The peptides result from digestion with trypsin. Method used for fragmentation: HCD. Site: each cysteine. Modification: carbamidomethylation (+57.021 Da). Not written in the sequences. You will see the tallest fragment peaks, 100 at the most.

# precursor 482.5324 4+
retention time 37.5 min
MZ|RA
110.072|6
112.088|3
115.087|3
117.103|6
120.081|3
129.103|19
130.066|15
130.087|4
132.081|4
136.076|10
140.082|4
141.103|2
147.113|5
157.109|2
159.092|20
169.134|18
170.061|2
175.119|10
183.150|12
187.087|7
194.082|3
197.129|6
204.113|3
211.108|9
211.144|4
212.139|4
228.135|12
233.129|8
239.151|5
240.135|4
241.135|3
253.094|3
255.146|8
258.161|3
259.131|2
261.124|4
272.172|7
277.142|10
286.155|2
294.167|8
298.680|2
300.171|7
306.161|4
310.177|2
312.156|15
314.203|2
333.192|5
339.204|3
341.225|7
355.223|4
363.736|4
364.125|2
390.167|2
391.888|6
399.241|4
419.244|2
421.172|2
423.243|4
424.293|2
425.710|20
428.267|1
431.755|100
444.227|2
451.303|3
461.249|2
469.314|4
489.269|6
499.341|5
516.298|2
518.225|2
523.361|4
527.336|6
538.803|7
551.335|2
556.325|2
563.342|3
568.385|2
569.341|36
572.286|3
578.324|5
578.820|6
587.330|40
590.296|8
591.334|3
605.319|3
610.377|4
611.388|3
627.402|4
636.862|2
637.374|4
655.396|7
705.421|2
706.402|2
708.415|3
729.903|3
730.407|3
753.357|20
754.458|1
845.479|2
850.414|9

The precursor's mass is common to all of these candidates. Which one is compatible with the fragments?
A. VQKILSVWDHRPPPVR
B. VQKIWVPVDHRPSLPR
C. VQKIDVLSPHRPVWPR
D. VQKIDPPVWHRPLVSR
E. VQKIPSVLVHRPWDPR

Candidate B: VQKIWVPVDHRPSLPR. Match counts for b and y ions: 5 for A, 14 for B, 6 for C, 4 for D and 6 for E.

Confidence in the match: high
Peaks accounted for: 110.072 is imm. H | 112.088 is imm. R-NH3 | 157.109 is y1-H2O | 159.092 is imm. W | 169.134 is internal-VP-CO | 175.119 is y1 | 197.129 is internal-VP | 211.108 is b2-NH3 | 228.135 is b2 | 253.094 is internal-DH | 255.146 is y2-NH3 | 258.161 is internal-WV-CO | 272.172 is y2 | 286.155 is internal-WV | 294.167 is internal-HR | 300.171 is internal-IW | 312.156 is internal-PVD | 339.204 is b3-NH3 | 391.888 is y10^3+ | 399.241 is internal-IWV | 423.243 is y7-NH3^2+ | 428.267 is internal-KIW | 431.755 is y7^2+ | 451.303 is b4-H2O | 469.314 is b4 | 489.269 is y8^2+ | 527.336 is internal-KIWV | 538.803 is y9^2+ | 551.335 is y5-H2O | 556.325 is internal-QKIW | 569.341 is y5 | 578.324 is y10-H2O^2+ | 578.820 is y10-NH3^2+ | 587.330 is y10^2+ | 605.319 is internal-PVDHR | 627.402 is a5 | 636.862 is y11^2+ | 655.396 is b5 | 708.415 is y6-NH3 | 729.903 is y12^2+ | 730.407 is y12^2+ iso1 | 754.458 is b6 | 845.479 is y7-NH3
Looks chimeric with: LPYEQWK, charge 2, m/z 482.25; its peaks: 147.113 is y1 | 211.144 is b2 | 333.192 is y2 | 461.249 is y3 | 590.296 is y4 | 753.357 is y5 | 850.414 is y6